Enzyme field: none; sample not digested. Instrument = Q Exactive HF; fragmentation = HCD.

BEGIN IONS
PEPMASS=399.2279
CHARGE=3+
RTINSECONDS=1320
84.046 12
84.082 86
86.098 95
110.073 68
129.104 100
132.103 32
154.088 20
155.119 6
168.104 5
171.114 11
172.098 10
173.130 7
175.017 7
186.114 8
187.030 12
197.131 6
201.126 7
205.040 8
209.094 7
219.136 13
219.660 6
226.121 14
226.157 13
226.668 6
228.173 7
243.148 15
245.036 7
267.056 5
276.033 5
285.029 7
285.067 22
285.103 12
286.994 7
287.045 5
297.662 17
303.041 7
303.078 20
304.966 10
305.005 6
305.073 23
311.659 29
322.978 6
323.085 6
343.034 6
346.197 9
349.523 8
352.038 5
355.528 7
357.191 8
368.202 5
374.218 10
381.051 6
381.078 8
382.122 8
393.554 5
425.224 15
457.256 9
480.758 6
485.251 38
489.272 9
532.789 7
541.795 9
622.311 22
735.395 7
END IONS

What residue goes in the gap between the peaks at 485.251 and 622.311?
The gap comes to 137.060. The residue that fits is histidine (H), residue mass 137.059.

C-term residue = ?
L/I (leucine or isoleucine).

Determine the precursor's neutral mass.
Mass (neutral) 1194.662 Da, computed as (m/z − 1.00728) × 3.

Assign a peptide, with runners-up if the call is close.
  REAQHINKSL (near certain, 99%)

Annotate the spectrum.
m/z 132.10: y1
m/z 219.14: y2
m/z 357.19: b3
m/z 485.25: b4
m/z 622.31: b5
m/z 311.66: b5++
m/z 735.40: b6
m/z 368.20: b6++
m/z 425.22: b7++
m/z 489.27: b8++
m/z 532.79: b9++
m/z 201.13: y2-H2O
m/z 480.76: b8-NH3++
m/z 457.26: a4
m/z 393.55: p-NH3+++
m/z 84.05: Imm-E-H2O
m/z 84.08: Imm-K-NH3
m/z 86.10: Imm-L/I
m/z 110.07: Imm-H

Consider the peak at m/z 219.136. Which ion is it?
What appears at m/z 219.136 is y2, namely the last 2 residues (SL), charge 1+.

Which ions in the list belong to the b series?
b3, b4, b5, b6, b7, b8 and b9.

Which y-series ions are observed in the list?
y1 and y2.

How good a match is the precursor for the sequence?
The computed m/z is 399.2229; the error is therefore +12.5 ppm.